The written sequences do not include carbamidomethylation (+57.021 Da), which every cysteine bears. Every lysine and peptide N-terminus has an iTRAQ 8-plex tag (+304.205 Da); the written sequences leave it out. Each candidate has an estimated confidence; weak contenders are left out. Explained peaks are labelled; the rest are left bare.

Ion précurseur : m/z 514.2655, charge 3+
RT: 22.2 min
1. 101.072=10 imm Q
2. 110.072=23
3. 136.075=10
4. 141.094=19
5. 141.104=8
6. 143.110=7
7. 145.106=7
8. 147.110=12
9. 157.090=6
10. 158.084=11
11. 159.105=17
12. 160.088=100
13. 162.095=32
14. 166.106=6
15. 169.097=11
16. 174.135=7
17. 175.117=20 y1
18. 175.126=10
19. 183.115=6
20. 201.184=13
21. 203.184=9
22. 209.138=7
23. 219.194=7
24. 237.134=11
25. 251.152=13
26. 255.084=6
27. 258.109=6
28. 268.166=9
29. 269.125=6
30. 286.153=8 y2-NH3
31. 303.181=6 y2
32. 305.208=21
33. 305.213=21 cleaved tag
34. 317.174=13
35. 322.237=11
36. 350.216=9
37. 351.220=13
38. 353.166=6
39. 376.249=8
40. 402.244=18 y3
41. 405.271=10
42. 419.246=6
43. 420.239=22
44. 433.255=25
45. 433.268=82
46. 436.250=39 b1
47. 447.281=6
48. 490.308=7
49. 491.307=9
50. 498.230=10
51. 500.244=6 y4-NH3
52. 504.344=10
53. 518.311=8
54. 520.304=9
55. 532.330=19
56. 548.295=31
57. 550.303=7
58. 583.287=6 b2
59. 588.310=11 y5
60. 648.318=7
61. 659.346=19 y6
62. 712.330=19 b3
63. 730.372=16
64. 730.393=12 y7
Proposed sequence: MM[+15.9949]EVAAADVQR
Assignment confidence: 85%
Precursor error: +3.5 ppm | Share of listed intensity explained: 21% | Cleavages seen: 9 of 10 | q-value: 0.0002 | Observed mass: 1539.775 Da | Residues the ladder does not order: A7-D8

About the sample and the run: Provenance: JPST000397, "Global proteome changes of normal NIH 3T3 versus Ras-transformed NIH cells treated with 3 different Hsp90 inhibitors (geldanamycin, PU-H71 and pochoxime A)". The sample was obtained from Mus musculus. Sample conditions: material: cultured fibroblast cells; time: 24 h treatment; medium: DMEM with 10% fetal bovine serum; mixed in run: normal NIH-3T3 and Ras-transformed NIH-3T3 cells treated with vehicle (DMSO), geldanamycin, PU-H71 or pochoxime A. Enzyme: trypsin. Acquisition instrument: TripleTOF 5600.